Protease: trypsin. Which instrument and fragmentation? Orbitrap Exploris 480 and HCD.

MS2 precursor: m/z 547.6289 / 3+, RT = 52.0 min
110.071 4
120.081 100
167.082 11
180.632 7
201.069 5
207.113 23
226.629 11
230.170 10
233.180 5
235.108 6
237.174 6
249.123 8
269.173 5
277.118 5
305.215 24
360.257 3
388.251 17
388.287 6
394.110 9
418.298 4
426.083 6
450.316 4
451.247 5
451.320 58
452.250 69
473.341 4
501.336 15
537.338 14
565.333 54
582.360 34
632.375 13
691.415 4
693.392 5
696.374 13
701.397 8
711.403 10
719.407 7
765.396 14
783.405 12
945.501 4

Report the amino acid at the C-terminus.
Lysine, written K.

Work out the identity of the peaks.
451.32 -> y1, 582.36 -> y2, 711.40 -> y3, 945.50 -> y5, 452.25 -> b1, 565.33 -> b2, 696.37 -> b3, 783.41 -> b4, 693.39 -> y3-18, 501.34 -> b2-64, 632.38 -> b3-64, 719.41 -> b4-64, 765.40 -> b4-18, 537.34 -> a2, 207.11 -> int(SF-28), 235.11 -> int(SF), 249.12 -> int(FE-28), 277.12 -> int(FE), 120.08 -> immonium F, 305.22 -> cleaved tag

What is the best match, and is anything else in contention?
{"(+304.21)-M(+15.99)IMSFEMK(+304.21)": "99%"}

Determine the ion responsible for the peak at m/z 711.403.
The ion y3 gives the peak at m/z 711.403; it corresponds to the last 3 residues (EMK), charge 1+.